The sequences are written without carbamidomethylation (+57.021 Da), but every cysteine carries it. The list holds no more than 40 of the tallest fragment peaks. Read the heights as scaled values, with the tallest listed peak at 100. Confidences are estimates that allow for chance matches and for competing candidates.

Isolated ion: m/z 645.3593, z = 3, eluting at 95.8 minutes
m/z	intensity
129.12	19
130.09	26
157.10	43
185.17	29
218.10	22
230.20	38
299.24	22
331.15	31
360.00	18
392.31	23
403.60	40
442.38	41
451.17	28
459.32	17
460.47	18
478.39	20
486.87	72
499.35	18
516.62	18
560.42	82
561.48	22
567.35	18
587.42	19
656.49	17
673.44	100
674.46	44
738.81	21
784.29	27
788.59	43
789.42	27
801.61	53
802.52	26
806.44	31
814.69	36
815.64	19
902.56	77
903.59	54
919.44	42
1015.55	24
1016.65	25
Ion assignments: y2 +AK (218.10), y3 +L (331.15), y4 +Q (459.32), y4(2+) (230.20), y5 +T (560.42), y6 +I (673.44), y7 +Q (801.61), y8 +T (902.56), y9 +L (1015.55), b2 +LA (185.17), b7 (806.44), b8 +L (919.44), b8(2+) (460.47), b9(2+) +L (516.62), b10(2+) +T (567.35), y1-H2O (129.12), y1-NH3 (130.09), y9-H2O(2+) (499.35), a2 (157.10), y12-H2O(2+) or y6-NH3 (656.49), y5+i (561.48), y6+i (674.46), y8+i (903.59)
Best candidate: LAEQYNSLLTQITQLAK - 0.99
Share of listed intensity explained: 62%; Backbone bonds with an ion: 10 of 16; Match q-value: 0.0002; Order not shown by the fragments: L1-A2, E3-S7, A16-K17

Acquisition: Sample organism: Methylorubrum extorquens PA1. Proteolysis was carried out with trypsin. Mass spectrometer: Orbitrap Fusion. Fragmentation method: HCD. Low-resolution MS/MS; allow 0.5 m/z on fragment masses.